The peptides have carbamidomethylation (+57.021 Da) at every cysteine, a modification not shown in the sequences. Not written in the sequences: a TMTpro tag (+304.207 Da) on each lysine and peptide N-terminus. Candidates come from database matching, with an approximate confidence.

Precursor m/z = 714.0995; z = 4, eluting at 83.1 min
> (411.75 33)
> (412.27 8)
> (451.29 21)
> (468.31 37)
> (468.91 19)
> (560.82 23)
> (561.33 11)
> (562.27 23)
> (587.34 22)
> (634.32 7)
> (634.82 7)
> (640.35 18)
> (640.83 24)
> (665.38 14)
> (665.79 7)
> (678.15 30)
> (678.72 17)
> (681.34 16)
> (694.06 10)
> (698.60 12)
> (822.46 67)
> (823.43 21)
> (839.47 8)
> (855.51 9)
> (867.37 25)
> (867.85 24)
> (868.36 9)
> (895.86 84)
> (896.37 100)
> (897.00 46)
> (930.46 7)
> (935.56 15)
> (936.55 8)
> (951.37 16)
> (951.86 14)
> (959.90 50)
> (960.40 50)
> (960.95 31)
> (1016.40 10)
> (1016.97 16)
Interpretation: GEAFLLQGGDCAEAFDAVSADHIR
Certainty: 0.90
PTMs: only the fixed ones
Formula: C117[13C]7H190N32[15N]2O41S
Precursor mass error: -1.2 ppm
Peaks accounted for: 896.37 y17++ | 822.46 b5+ | 959.90 y18++ | 468.31 y13+++ or b6++ | 678.15 y19+++ | 867.37 y16++ | 562.27 b3+ | 823.43 b5+ isotope | 681.34 y6-NH3+ or a4+ | 935.56 b6+ | 698.60 y6+ | 1016.40 y19++ | 936.55 b6+ isotope | 634.32 y18-H2O+++ | 665.79 y12++

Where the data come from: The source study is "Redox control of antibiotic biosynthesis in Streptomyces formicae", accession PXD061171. organism=Streptomyces formicae. Recorded for this sample: material: whole-cell biomass; medium: SFM agar; time: 5 days growth. Peptides were produced with trypsin as the protease. Fragmentation was carried out by CID, with Orbitrap Eclipse as the instrument. Fragment tolerance: 0.5 m/z.